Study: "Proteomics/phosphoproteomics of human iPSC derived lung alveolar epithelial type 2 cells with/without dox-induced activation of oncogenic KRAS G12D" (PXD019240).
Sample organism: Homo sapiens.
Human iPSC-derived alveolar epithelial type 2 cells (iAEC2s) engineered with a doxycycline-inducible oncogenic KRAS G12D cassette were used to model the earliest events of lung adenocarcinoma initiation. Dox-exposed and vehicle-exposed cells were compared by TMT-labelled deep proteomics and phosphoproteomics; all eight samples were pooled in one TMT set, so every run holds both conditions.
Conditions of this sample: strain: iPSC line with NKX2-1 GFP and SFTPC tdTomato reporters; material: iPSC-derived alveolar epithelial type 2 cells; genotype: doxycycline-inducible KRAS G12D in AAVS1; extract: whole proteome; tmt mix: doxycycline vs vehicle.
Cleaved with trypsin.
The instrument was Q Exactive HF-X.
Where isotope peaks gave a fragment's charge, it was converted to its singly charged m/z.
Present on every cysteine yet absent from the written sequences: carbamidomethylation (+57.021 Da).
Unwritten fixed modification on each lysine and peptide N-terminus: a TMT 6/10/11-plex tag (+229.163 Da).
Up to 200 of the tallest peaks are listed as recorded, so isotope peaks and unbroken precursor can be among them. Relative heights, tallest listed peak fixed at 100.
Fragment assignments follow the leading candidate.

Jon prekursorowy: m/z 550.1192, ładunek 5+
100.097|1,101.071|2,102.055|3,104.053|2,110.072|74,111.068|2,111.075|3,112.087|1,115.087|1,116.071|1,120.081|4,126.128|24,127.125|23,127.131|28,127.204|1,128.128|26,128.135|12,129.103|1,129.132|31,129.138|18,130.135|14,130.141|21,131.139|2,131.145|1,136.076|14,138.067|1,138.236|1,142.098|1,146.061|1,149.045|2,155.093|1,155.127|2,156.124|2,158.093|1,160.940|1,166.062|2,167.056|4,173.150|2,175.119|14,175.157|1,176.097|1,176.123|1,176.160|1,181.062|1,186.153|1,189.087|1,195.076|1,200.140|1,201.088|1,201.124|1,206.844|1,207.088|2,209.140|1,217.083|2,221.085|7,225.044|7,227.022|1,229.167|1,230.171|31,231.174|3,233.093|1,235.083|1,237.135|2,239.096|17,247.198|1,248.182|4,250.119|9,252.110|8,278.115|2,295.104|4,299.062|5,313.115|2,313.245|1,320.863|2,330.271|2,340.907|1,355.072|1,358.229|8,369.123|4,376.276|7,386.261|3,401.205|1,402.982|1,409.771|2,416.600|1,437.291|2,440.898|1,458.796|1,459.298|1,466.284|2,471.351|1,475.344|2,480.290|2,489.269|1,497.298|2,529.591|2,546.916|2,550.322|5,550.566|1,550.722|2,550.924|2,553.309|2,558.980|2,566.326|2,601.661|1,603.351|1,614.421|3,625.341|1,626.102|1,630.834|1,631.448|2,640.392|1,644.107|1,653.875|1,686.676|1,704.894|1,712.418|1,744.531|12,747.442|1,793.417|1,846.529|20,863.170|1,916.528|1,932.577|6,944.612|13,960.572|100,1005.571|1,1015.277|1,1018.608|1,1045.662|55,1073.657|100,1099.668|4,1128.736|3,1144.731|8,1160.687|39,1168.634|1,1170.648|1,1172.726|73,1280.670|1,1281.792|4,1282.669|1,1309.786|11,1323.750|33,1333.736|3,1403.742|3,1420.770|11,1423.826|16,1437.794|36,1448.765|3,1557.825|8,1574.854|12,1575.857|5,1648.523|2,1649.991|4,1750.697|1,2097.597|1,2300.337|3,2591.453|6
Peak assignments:
* 175.119 = y1 +R
* 631.448 = y3 +KV
* 744.531 = y4 +I
* 437.291 = y5^2 +E
* 944.612 = y6 +A
* 1160.687 = y8 +SE
* 1323.750 = y9 +Y
* 1437.794 = y10 +N
* 1574.854 = y11 +H
* 358.229 = b1 +Q
* 489.269 = b2 +M
* 846.529 = b3 +K
* 960.572 = b4 +N
* 1073.657 = b5 +I
* 1172.726 = b6 +V
* 1309.786 = b7 +H
* 1423.826 = b8 +N
* 712.418 = b8^2
* 601.661 = b11^3 +YSE
* 625.341 = b12^3 +A
* 158.093 = y1-NH3
* 614.421 = y3-NH3
* 1420.770 = y10-NH3
* 1557.825 = y11-NH3
* 932.577 = a4
* 1045.662 = a5
* 1144.731 = a6
* 1281.792 = a7
* 189.087 = internal-SE-CO
* 201.088 = internal-EA
* 209.140 = internal-VH-CO
* 217.083 = internal-SE
* 237.135 = internal-VH
* 250.119 = internal-NY-CO
* 252.110 = internal-HN
* 278.115 = internal-NY
* 471.351 = internal-IK
* 603.351 = internal-MKN
* 101.071 = imm. Q
* 102.055 = imm. E
* 104.053 = imm. M
* 110.072 = imm. H
* 112.087 = imm. R-NH3
* 136.076 = imm. Y
* 230.171 = intact tag
* 126.128 = reporter
* 127.125 = reporter
* 127.131 = reporter
* 128.128 = reporter
* 128.135 = reporter
* 129.132 = reporter
* 129.138 = reporter
* 130.135 = reporter
* 130.141 = reporter
* 131.139 = reporter
* 131.145 = reporter
* 111.075 = imm. H+i
* 176.123 = y1+i
* 231.174 = intact tag+i
* 1575.857 = y11+i
First choice: QMKNIVHNYSEAEIKVR (confidence 99%)
Elemental formula: C113[13C]12H207N30[15N]3O33S; Precursor mass error: +1.0 ppm; Bond coverage: 14 of 16; Measured neutral mass: 2745.560 Da; Stretches of unproven order: S10-E11, K15-V16